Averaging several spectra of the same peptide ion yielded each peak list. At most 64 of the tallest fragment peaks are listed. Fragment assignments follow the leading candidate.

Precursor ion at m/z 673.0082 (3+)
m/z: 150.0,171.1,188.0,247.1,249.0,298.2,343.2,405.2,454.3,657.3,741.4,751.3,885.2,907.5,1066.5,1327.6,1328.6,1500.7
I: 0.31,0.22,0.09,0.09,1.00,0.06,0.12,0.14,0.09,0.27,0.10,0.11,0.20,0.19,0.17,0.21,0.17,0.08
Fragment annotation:
- 657.3: y5
- 907.5: y7
- 454.3: y7++
- 1327.6: y11
- 885.2: y16++
- 249.0: b2
- 405.2: b4
- 741.4: y13-H2O++
- 1328.6: y11 iso1
First choice: TM(ox)VGIATFDSAIHFYSLK - high, 90%
PTMs: oxidation on M2
Molecular formula: C93H141N21O27S
Monoisotopic mass: 2016.0026 Da
Matched intensity: 65%
Bond coverage: 5 of 17
Order taken from the database: T1-M2, V3-G4, I5-T7, F8-A11, I12-H13, F14-K18

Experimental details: Source species: Zea mays. Fragmentation: HCD. Low-resolution MS/MS; allow 0.5 m/z on fragment masses.